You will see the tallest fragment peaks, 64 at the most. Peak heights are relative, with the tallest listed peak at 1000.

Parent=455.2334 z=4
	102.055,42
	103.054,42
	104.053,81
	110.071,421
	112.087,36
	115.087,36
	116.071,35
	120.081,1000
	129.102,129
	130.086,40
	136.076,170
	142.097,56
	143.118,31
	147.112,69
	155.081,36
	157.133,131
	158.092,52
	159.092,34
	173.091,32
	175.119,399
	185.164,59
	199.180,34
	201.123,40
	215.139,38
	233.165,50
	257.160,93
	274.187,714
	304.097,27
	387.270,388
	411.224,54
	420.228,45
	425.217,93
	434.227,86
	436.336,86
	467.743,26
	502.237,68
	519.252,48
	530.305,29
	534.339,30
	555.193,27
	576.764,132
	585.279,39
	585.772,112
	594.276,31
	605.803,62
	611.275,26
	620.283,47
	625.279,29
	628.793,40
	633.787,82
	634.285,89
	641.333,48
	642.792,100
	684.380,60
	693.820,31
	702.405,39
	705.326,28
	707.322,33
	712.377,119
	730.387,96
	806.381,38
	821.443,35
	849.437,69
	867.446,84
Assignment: EAYRPIHMGDNFIVR - 0.99
Mods: none
Chemical formula: C81H124N24O22S
Theoretical neutral mass: 1816.9043 Da
Error: +0.1 ppm
Cleavages seen: 7 of 14
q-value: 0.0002
Cleavage: one end was not made by the enzyme
Order not fixed by the main ion series: E1-I6, M8-D10
Fragment matches: 102.055 a1+, 104.053 imm M, 110.071 imm H, 112.087 imm R-NH3, 120.081 imm F, 136.076 imm Y, 158.092 y1-NH3+, 173.091 a2+, 175.119 y1+, 257.160 y2-NH3+, 274.187 y2+, 304.097 internal-MGD, 387.270 y3+, 425.217 b7-H2O++, 434.227 b7++, 502.237 b4-H2O+, 519.252 b9-H2O++, 530.305 internal-YRPI, 534.339 y4+, 576.764 b10-H2O++, 585.772 b10++, 633.787 b11-H2O++, 634.285 b11-NH3++, 642.792 b11++, 707.322 b12-H2O++, 712.377 b6-H2O+, 730.387 b6+, 849.437 b7-H2O+, 867.446 b7+

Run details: The analysed material came from Drosophila melanogaster. Enzyme used for proteolysis: trypsin. Mass spectrometer: Q Exactive. Fragmentation method: HCD.